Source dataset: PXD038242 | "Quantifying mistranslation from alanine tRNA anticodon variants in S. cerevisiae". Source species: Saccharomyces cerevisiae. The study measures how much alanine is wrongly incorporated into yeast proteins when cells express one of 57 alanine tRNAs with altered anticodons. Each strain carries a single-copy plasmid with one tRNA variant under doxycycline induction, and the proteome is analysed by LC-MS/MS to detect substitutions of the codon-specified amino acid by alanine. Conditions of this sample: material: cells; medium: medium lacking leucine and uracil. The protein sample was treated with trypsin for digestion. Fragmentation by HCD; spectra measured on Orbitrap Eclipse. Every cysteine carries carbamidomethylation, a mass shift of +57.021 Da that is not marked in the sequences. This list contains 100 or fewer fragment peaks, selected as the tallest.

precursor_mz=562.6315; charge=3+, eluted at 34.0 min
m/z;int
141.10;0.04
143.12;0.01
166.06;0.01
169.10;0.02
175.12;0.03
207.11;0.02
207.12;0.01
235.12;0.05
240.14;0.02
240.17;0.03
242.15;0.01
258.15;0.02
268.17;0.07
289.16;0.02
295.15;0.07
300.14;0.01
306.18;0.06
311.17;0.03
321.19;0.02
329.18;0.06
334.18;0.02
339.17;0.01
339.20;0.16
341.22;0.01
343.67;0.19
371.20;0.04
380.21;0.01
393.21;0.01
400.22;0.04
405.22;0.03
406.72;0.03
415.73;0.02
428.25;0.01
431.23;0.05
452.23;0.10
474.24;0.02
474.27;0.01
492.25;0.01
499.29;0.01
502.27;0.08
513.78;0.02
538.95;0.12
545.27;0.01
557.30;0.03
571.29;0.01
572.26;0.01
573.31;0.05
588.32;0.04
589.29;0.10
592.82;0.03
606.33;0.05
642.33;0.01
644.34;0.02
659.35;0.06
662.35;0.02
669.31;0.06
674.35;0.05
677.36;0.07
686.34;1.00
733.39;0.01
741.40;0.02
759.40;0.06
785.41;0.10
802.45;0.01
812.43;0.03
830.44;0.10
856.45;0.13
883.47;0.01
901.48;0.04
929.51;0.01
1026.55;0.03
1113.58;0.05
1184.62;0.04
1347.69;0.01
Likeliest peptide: APK(+42.01)YASK(+42.01)AVPHYNR (0.90)
Modifications: acetylation on K3 and acetylation on K7 | Calculated mass: 1684.8685 Da | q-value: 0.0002 | Observed mass: 1684.873 Da
Marked peaks: a2 = 141.10 | imm. K(ac) = 143.12 | b2 = 169.10 | y1 = 175.12 | int PH-CO = 207.12 | int PH = 235.12 | int SK(+42.01)-H2O = 240.14 | int PK(+42.01)-CO = 240.17 | int K(+42.01)A = 242.15 | int SK(+42.01) = 258.15 | int PK(+42.01) = 268.17 | y2 = 289.16 | y4++ = 295.15 | int K(+42.01)Y-CO = 306.18 | int ASK(+42.01)-H2O = 311.17 | b3-H2O = 321.19 | int ASK(+42.01) = 329.18 | int K(+42.01)Y = 334.18 | b3 = 339.20 | int K(+42.01)AV = 341.22 | y5++ = 343.67 | y6++ = 393.21 | int ASK(+42.01)A = 400.22 | int K(+42.01)YA = 405.22 | b7-H2O++ = 406.72 | b7++ = 415.73 | int SK(+42.01)AV = 428.25 | int PK(+42.01)Y = 431.23 | y3 = 452.23 | a4 = 474.27 | int K(+42.01)YAS = 492.25 | b4 = 502.27 | y8++ = 513.78 | y13+++ = 538.95 | y9++ = 557.30 | y4-NH3 = 572.26 | b5 = 573.31 | y4 = 589.29 | y10++ = 592.82 | b6-H2O = 642.33 | y5-NH3 = 669.31 | y11++ = 674.35 | y5 = 686.34 | y12++ = 759.40 | y6 = 785.41 | a7 = 802.45 | b7-H2O = 812.43 | b7 = 830.44 | y7 = 856.45 | b8-H2O = 883.47 | b8 = 901.48 | y8 = 1026.55 | y9 = 1113.58 | y10 = 1184.62 | y11 = 1347.69